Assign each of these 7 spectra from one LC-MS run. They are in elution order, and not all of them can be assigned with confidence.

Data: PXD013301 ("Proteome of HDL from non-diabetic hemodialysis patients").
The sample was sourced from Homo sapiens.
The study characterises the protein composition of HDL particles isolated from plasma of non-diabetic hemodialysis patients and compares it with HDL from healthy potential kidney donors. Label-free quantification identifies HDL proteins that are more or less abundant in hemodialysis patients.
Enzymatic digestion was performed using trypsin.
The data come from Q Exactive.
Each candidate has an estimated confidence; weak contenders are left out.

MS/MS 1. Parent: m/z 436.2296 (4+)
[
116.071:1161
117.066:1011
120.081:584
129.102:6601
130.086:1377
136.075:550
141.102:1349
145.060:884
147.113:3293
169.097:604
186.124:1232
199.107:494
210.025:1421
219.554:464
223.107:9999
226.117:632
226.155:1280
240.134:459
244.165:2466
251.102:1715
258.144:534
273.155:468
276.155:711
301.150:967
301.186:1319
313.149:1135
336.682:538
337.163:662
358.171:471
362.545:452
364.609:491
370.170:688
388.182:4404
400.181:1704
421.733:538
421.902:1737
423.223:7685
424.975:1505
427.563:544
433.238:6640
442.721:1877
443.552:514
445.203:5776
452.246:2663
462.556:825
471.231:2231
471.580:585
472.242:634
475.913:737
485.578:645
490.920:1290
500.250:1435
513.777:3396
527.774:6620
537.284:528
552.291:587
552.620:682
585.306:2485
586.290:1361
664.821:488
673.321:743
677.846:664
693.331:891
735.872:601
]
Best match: SGKDPDRFRPD(+57.02)GLPK
Assignment confidence: 25%
Also possible: SGKDPD(+57.02)RFRPDGLPK, 20%; SGK(+57.02)DPDRFRPDGLPK, 10%; SGKD(+57.02)PDRFRPDGLPK, 10%
Observed mass: 1740.889 Da
Peak assignments for the leading candidate: 117.066 is a2, 120.081 is imm F, 129.102 is y1-H2O, 130.086 is y1-NH3, 145.060 is b2, 147.113 is y1, 226.155 is y2-H2O, 244.165 is y2, 273.155 is b3, 301.150 is int(GKD), 370.170 is b4-H2O, 388.182 is b4, 443.552 is b11 3+, 452.246 is y11 3+, 462.556 is b12 3+, 500.250 is b13 3+, 552.291 is y14 3+, 552.620 is y14 3+ 13C, 664.821 is b11 2+, 693.331 is b12 2+

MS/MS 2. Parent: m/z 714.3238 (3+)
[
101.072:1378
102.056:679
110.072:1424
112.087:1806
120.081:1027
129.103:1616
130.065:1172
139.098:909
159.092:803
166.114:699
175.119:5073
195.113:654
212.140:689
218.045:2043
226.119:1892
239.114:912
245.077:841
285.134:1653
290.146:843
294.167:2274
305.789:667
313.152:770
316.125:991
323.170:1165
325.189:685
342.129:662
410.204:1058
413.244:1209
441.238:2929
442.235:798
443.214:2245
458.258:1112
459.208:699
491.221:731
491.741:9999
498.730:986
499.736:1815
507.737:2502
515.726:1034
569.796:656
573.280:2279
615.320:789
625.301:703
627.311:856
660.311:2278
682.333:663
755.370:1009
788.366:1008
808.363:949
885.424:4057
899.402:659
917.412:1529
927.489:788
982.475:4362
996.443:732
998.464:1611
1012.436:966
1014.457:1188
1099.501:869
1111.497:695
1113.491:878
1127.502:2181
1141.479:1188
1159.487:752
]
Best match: not identified
Observed mass: 2139.950 Da

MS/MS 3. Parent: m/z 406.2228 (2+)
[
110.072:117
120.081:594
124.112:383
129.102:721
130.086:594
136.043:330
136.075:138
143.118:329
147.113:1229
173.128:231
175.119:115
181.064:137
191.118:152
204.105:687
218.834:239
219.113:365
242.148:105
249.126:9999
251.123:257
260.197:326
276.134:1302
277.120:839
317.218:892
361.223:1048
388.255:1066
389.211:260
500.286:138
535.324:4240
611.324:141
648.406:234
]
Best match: M(+31.99)IFAGIK
Assignment confidence: 90%
Bond coverage: 6 of 6; Observed mass: 810.431 Da; Residues the ladder does not order: none
Peak assignments: 120.081 is imm F, 129.102 is y1-H2O, 130.086 is y1-NH3, 136.043 is a1, 147.113 is y1, 191.118 is int(FA-CO), 219.113 is int(FA), 242.148 is int(AGI), 249.126 is a2, 260.197 is y2, 276.134 is int(FAG), 277.120 is b2, 317.218 is y3, 388.255 is y4, 535.324 is y5, 648.406 is y6

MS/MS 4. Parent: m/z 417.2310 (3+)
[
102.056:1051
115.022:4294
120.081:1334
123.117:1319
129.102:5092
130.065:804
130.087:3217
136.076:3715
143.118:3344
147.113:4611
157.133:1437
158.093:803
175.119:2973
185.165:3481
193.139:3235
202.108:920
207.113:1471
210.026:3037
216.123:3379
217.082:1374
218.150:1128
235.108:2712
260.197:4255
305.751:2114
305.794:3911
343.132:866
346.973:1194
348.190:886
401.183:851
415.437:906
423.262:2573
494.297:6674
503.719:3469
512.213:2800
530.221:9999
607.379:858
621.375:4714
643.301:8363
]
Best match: EREDLIAYLK
Assignment confidence: 99%
Bond coverage: 6 of 9; Observed mass: 1248.671 Da; Residues the ladder does not order: E1-D4
Peak assignments: 102.056 is a1, 129.102 is y1-H2O, 130.087 is y1-NH3, 136.076 is imm Y, 147.113 is y1, 207.113 is int(AY-CO), 235.108 is int(AY), 260.197 is y2, 348.190 is int(IAY), 423.262 is y3, 494.297 is y4, 512.213 is b4-H2O, 530.221 is b4, 607.379 is y5, 643.301 is b5

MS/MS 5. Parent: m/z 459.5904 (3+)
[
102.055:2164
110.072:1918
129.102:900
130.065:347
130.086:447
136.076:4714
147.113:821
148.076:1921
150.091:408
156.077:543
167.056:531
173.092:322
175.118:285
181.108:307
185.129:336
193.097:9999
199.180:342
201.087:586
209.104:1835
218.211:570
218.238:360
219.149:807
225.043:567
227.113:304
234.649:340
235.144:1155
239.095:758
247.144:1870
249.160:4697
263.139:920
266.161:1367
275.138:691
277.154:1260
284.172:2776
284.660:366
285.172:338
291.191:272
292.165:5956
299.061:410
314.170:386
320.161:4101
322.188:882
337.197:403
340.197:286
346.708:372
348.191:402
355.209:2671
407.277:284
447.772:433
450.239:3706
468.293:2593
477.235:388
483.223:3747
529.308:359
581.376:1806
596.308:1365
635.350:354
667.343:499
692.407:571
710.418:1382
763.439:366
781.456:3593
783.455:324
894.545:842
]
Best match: (+57.02)-YVYIAELLAHK
Assignment confidence: 75%
Observed mass: 1375.749 Da
Peak assignments: 102.055 is imm E, 110.072 is imm H, 129.102 is y1-H2O, 130.086 is y1-NH3, 136.076 is imm Y, 147.113 is y1, 173.092 is int(AE-CO), 181.108 is int(AH-CO), 185.129 is int(IA), 193.097 is a1, 201.087 is int(AE), 209.104 is int(AH), 234.649 is y4 2+, 235.144 is int(VY-CO), 249.160 is int(YI-CO), 263.139 is int(VY), 266.161 is y2-H2O, 277.154 is int(YI), 284.172 is y2, 291.191 is y5 2+, 292.165 is a2, 314.170 is int(IAE), 320.161 is b2, 322.188 is int(LAH), 337.197 is y3-H2O, 346.708 is y6-H2O 2+, 348.191 is int(YIA), 355.209 is y3, 447.772 is y8 2+, 468.293 is y4, 477.235 is int(YIAE), 483.223 is b3, 529.308 is y9 2+, 581.376 is y5, 596.308 is b4, 667.343 is b5, 692.407 is y6-H2O, 710.418 is y6, 763.439 is y7-H2O, 781.456 is y7, 894.545 is y8

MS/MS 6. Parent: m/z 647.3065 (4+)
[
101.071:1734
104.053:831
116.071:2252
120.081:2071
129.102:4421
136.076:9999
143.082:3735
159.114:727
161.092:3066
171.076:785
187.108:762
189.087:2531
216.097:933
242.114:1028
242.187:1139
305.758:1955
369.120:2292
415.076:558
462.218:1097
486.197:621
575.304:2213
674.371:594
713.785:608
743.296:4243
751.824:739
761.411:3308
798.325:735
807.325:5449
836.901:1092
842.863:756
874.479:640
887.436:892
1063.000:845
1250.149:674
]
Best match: STAAMSTYTGIFTDQVLSVLKGEE with a potassium ion in place of a proton (+37.956 Da) (unlocalised)
Assignment confidence: 40%
Observed mass: 2585.197 Da
Peak assignments: 101.071 is imm Q, 104.053 is imm M, 120.081 is imm F, 136.076 is imm Y, 143.082 is int(AA), 159.114 is int(SV-CO), 161.092 is a2, 171.076 is b2-H2O, 187.108 is int(SV), 189.087 is b2, 242.114 is b3-H2O, 242.187 is int(LK), 462.218 is y4, 575.304 is y5, 674.371 is y6, 761.411 is y7, 836.901 is y15 2+, 874.479 is y8, 887.436 is y16 2+, 1063.000 is y19 2+

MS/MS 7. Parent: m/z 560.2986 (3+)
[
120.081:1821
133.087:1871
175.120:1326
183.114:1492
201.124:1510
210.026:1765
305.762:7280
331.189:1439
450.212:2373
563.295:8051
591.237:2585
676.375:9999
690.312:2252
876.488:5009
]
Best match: M(+15.99)SDLGAVISLLLW(+31.99)GR
Assignment confidence: 85%
Bond coverage: 7 of 14; Observed mass: 1677.874 Da; Residues the ladder does not order: M1-A6, S9-L10, W13-G14
Peak assignments: 175.120 is y1, 183.114 is int(IS-H2O), 201.124 is int(IS), 450.212 is y3, 563.295 is y4, 591.237 is b6, 676.375 is y5, 690.312 is b7, 876.488 is y7